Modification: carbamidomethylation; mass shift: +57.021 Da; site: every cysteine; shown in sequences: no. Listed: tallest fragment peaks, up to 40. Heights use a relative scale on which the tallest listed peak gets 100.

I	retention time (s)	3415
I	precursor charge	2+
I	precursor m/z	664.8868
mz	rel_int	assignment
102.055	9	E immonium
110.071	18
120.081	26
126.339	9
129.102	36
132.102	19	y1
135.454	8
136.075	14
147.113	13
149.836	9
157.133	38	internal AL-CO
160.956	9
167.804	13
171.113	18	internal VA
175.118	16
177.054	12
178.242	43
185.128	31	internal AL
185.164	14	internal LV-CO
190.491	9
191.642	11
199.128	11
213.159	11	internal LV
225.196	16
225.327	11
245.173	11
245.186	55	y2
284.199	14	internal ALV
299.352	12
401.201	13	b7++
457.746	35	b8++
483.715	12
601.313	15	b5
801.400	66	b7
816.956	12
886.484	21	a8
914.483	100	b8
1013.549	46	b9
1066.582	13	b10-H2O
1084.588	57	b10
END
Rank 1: TKEEIEALVALL [99%]
Chemical formula: C60H105N13O20; Theoretical neutral mass: 1327.7599 Da; Precursor mass error: -0.6 ppm; Intensity explained: 64%; Cleavages seen: 6 of 11; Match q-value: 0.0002; Residues the ladder does not order: T1-I5, E6-A7

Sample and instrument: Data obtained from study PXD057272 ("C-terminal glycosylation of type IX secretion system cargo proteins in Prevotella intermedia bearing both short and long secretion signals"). Origin (species): Prevotella intermedia ATCC 25611 = DSM 20706. Sample conditions: strain: ATCC 25611; medium: brain-heart infusion and tryptic soy broth with hemin, vitamin K and cysteine; time: 24 h growth. Protein cleavage by trypsin. The instrument was Orbitrap Fusion Lumos.